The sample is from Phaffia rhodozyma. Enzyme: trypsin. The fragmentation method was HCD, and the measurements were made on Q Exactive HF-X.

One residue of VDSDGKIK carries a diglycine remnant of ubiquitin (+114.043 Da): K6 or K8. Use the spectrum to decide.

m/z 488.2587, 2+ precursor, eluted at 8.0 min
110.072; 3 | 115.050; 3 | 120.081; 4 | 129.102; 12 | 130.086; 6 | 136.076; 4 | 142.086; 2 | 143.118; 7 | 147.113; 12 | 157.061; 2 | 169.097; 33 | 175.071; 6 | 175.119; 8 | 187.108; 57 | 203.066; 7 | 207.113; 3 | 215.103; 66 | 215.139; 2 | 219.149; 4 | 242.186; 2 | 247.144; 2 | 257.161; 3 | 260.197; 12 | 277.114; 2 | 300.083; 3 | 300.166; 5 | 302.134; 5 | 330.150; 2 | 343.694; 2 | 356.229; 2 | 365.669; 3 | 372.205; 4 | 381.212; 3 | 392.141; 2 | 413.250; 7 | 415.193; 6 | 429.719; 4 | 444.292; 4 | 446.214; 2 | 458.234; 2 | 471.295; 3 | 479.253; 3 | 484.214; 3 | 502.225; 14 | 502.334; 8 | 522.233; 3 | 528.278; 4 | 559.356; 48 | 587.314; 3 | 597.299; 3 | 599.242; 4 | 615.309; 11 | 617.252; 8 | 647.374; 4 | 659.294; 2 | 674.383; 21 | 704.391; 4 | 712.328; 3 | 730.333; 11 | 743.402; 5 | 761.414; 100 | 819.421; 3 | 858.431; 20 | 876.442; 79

y1 at 147.113 and y2 at 260.197 can be matched with the modification on K6, but not with it on K8. The site of modification is K6; the peptide is VDSDGK(gg)IK.

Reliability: 99%
Peak annotations: 129.102 y1-H2O, 130.086 y1-NH3, 147.113 y1, 175.071 internal DS-CO, 187.108 a2, 203.066 internal DS, 215.103 b2, 242.186 y2-H2O, 260.197 y2, 300.166 internal GK(gg), 302.134 b3, 356.229 internal K(gg)I, 372.205 y6-H2O 2+, 381.212 y6 2+, 413.250 internal GK(gg)I, 415.193 internal DGK(gg), 429.719 y7-H2O 2+, 479.253 precursor-H2O 2+, 502.225 internal SDGK(gg), 502.334 y3, 528.278 internal DGK(gg)I, 559.356 y4, 674.383 y5, 743.402 y6-H2O, 761.414 y6, 858.431 y7-H2O, 876.442 y7